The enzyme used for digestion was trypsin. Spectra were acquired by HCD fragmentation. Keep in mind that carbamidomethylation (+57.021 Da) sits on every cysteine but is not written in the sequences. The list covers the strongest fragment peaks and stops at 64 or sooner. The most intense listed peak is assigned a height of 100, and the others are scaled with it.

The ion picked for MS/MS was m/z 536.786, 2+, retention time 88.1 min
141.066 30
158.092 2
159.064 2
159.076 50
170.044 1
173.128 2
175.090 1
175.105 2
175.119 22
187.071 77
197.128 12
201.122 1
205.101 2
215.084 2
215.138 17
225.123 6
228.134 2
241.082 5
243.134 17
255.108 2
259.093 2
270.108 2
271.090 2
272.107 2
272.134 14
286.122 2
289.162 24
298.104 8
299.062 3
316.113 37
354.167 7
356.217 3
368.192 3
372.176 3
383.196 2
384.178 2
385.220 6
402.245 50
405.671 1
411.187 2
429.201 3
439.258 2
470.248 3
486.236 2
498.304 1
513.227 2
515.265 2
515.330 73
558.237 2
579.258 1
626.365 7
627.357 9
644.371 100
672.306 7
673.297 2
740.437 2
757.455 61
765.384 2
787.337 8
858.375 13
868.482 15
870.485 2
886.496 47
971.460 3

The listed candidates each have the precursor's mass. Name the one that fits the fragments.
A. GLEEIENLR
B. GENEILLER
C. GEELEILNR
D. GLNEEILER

C

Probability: 0.99
Marked peaks: 158.092 [y1-NH3], 159.076 [a2], 175.119 [y1], 187.071 [b2], 215.138 [EL-CO internal], 225.123 [EL-H2O internal], 228.134 [LN internal], 241.082 [EE-H2O internal], 243.134 [EL internal], 259.093 [EE internal], 272.134 [y2-NH3], 289.162 [y2], 298.104 [b3-H2O], 316.113 [b3], 354.167 [EEL-H2O internal], 356.217 [LEI internal], 372.176 [EEL internal], 385.220 [y3-NH3], 402.245 [y3], 411.187 [b4-H2O], 429.201 [b4], 498.304 [y4-NH3], 515.330 [y4], 558.237 [b5], 626.365 [y5-H2O], 644.371 [y5], 757.455 [y6], 868.482 [y7-H2O], 886.496 [y7]